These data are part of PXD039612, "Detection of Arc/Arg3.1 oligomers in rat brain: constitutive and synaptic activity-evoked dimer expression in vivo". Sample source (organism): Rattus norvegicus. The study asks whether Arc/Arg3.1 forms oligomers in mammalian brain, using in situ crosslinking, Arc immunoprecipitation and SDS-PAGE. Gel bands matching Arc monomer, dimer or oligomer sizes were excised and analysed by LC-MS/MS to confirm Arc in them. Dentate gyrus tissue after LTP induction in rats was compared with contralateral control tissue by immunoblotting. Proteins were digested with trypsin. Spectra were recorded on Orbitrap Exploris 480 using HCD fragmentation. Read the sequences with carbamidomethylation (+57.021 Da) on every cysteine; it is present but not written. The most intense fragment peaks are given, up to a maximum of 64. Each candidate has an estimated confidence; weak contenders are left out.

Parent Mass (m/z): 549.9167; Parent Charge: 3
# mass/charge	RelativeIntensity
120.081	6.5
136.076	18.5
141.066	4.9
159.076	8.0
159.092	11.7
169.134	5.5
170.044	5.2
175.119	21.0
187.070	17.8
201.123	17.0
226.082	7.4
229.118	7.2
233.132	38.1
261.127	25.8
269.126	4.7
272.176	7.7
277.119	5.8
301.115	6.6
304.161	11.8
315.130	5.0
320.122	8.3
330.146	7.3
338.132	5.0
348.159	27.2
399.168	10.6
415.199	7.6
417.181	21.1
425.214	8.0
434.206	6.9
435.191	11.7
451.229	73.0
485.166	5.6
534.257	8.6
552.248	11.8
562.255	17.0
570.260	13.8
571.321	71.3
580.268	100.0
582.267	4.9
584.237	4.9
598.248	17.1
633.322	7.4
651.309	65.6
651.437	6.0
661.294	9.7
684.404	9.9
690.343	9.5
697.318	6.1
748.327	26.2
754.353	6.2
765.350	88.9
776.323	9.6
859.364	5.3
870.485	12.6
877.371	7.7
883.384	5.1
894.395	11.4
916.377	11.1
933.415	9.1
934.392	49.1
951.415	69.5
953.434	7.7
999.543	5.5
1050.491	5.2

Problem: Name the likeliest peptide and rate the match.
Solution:
  M[Oxidation]ISSYVGENAEFER (prob. 0.99)

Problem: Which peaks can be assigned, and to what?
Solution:
175.119 → y1
304.161 → y2
451.229 → y3
580.268 → y4
651.309 → y5
765.350 → y6
894.395 → y7
951.415 → y8
1050.491 → y9
261.127 → b2
348.159 → b3
435.191 → b4
598.248 → b5
697.318 → b6
754.353 → b7
883.384 → b8
434.206 → y3-NH3
562.255 → y4-H2O
748.327 → y6-NH3
877.371 → y7-NH3
933.415 → y8-H2O
934.392 → y8-NH3
330.146 → b3-H2O
417.181 → b4-H2O
534.257 → b5-CH4SO
633.322 → b6-CH4SO
690.343 → b7-CH4SO
233.132 → a2
570.260 → a5
159.076 → int. GE-CO
187.070 → int. GE
201.123 → int. IS
277.119 → int. EF
301.115 → int. GEN
315.130 → int. ENA
320.122 → int. SSY-H2O
338.132 → int. SSY
120.081 → imm(F)
136.076 → imm(Y)